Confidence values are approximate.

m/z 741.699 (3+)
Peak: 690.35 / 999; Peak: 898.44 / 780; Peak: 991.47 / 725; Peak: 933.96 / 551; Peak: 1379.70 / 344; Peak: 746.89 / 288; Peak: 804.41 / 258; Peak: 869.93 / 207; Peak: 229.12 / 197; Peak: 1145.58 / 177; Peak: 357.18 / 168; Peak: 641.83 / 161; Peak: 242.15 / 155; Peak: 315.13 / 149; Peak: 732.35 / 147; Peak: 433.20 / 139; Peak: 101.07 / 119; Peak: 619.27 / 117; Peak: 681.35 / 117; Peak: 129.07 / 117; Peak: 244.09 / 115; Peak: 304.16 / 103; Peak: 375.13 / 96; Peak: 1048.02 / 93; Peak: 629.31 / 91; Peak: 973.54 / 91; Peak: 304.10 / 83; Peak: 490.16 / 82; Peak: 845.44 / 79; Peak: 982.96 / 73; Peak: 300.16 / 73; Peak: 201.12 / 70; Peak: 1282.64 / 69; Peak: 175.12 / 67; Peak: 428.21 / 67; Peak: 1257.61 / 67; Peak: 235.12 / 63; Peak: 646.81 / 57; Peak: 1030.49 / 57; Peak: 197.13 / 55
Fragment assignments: 175.12 y1 +R, 304.16 y2 +E, 433.20 y3 +E, 619.27 y5 +AD, 732.35 y6 +I, 845.44 y7 +I, 973.54 y8 +K, 1145.58 y10 +GD, 1282.64 y11 +H, 641.83 y11^2, 1379.70 y12 +P, 690.35 y12^2, 746.89 y13^2 +I, 804.41 y14^2 +D, 869.93 y15^2 +M, 898.44 y16^2 +G, 933.96 y17^2 +A, 991.47 y18^2 +D, 1048.02 y19^2 +L, 129.07 b2 +GA, 242.15 b3 +L, 357.18 b4 +D, 428.21 b5 +A, 681.35 y12-H2O^2, 982.96 y18-NH3^2, 101.07 a2, 201.12 int. LD-CO, 229.12 int. LD, 235.12 int. PH, 244.09 int. DAG, 300.16 int. ALD, 304.10 int. GMD, 375.13 int. DAGM
Peptide: GALDAGMDIPHGDKIIADEER (0.99)
Modifications: none | Molecular formula: C93H151N27O34S | Calculated mass: 2222.0637 Da | Matched intensity: 93% | Protein: Large ribosomal subunit protein uL18 (rpl18, Q6LXD4) | Protein's organism: Methanococcus maripaludis | Precursor neutral mass: 2222.075 Da

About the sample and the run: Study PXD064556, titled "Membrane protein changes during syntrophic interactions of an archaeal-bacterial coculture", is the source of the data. Species listed for the study: Nitratidesulfovibrio vulgaris str. Hildenborough and Methanococcus maripaludis S2. Recorded for this sample: treatment: monoculture; material: whole cells; medium: CCMA medium, anaerobic, 37 °C; time: stationary phase. The digesting enzyme was trypsin. Peptides were fragmented with HCD and the spectra were recorded on Orbitrap Exploris 480.